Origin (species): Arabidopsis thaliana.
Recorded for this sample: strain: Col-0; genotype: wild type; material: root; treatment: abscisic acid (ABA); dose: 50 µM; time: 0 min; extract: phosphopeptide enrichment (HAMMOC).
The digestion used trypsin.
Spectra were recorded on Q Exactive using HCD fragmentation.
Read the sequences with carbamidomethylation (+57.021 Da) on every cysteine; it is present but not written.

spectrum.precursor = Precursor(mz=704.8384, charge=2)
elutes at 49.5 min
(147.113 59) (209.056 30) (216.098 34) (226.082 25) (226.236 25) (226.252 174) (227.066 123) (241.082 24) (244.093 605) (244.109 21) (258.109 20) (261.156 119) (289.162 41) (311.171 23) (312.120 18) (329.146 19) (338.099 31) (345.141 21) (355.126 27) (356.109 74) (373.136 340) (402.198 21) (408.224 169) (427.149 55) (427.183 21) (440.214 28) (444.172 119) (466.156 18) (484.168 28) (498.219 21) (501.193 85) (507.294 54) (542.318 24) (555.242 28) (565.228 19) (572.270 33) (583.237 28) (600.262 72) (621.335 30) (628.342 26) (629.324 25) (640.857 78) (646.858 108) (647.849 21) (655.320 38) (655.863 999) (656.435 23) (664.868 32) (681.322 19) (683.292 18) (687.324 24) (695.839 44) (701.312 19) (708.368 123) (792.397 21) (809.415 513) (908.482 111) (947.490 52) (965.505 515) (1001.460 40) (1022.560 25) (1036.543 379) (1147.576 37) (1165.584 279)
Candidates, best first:
#1 DQEAGVTSNVFNK, near certain, 99%
Monoisotopic mass: 1407.6630 Da
Share of listed intensity explained: 68%
Bonds covered: 11 of 12
Species: Arabidopsis thaliana
Matched peaks:
ion	m/z
b2	244.09
y9	965.51
y7	809.42
y10	1036.54
b3	373.14
y11	1165.58
y3	408.22
b2-NH3	227.07
y6	708.37
b4	444.17
y2	261.16
y8	908.48
b5	501.19
b3-NH3	356.11
b6	600.26
y1	147.11
b4-NH3	427.15
y4	507.29
y9-H2O	947.49
precursor-H2O²⁺	695.84
b10	1001.46
y11-H2O	1147.58
a2	216.10
a6	572.27
y5	621.34
b5-NH3	484.17
b6-NH3	583.24
b3-H2O	355.13
b2-H2O	226.08
a3	345.14
VTSN internal	402.20
QE internal	258.11
QEA internal	329.15
b7	701.31